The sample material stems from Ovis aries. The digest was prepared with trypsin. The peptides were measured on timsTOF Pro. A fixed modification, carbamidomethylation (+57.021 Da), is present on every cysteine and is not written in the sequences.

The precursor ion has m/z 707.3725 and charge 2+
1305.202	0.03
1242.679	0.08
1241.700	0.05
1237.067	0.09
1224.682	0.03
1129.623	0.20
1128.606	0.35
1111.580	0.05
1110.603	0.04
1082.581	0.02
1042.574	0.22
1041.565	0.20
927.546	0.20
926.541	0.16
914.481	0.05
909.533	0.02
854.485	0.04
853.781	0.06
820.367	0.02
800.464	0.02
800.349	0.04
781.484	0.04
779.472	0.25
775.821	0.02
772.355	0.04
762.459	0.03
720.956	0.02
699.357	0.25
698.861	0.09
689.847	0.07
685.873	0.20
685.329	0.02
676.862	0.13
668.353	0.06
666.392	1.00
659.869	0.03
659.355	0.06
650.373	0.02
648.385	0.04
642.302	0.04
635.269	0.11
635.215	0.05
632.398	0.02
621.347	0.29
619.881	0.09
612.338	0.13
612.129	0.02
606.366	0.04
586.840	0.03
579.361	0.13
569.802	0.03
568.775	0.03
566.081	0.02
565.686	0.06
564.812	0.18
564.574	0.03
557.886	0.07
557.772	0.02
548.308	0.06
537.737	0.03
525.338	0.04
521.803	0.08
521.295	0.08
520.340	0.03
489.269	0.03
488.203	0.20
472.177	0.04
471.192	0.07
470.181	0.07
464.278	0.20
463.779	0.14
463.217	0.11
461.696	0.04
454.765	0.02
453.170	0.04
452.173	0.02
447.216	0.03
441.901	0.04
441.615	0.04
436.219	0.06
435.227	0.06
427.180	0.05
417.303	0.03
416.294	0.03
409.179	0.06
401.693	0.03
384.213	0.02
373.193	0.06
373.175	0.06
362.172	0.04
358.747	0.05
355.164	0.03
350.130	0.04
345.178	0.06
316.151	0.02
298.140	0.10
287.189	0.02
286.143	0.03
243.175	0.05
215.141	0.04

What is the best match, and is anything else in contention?
(carb)-ELSDFISYLKR
Certainty: strong

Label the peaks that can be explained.
b2+ (286.143); int(LSD-H2O) (298.140); int(LSD) (316.151); a3+ (345.178); b3-H2O+ (355.164); b3+ (373.175); y3+ (416.294); y7-H2O++ (454.765); int(LSDF) (463.217); y7++ (463.779); b4-H2O+ (470.181); b4+ (488.203); y8++ (521.295); y9++ (564.812); y4+ (579.361); y10-H2O++ (612.338); y10++ (621.347); b5+ (635.269); y5-H2O+ (648.385); y5+ (666.392); parent-NH3++ (698.861); y6-NH3+ (762.459); y6+ (779.472); y7-NH3+ (909.533); y7+ (926.541); y8+ (1041.565); y8+ isotope (1042.574); y9-H2O+ (1110.603); y9-NH3+ (1111.580); y9+ (1128.606); y10-NH3+ (1224.682); y10+ (1241.700)